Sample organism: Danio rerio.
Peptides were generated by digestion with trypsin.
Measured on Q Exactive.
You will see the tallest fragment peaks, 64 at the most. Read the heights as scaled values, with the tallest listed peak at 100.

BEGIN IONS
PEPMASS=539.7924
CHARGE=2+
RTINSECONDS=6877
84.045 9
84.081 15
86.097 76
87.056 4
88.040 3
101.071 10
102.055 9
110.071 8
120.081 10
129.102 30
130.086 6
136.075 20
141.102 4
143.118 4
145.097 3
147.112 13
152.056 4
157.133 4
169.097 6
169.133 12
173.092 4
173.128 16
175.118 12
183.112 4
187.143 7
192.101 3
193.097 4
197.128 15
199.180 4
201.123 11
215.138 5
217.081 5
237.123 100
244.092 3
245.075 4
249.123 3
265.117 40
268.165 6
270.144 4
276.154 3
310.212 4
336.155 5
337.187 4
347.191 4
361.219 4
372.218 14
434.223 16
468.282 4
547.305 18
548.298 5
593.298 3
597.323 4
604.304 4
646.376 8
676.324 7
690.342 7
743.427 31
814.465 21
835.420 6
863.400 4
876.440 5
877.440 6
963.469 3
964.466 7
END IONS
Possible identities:
- TAYISGLPEK	secure, 99%
Modified residues: none
Molecular formula: C49H79N11O16
Intensity explained: 36%
Backbone bonds with an ion: 5 of 9
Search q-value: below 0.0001
Measured neutral mass: 1077.570 Da
Residues whose order the peaks leave open: T1-A2, I4-G6, L7-P8
Marked peaks: imm. E-H2O = 84.045 | imm. K-NH3 = 84.081 | imm. L/I = 86.097 | imm. E = 102.055 | y1-H2O = 129.102 | y1-NH3 = 130.086 | imm. Y = 136.075 | a2 = 145.097 | y1 = 147.112 | b2 = 173.092 | internal GLP = 268.165 | y2 = 276.154 | b3 = 336.155 | y7++ = 372.218 | y4-H2O = 468.282 | b6 = 593.298 | y7 = 743.427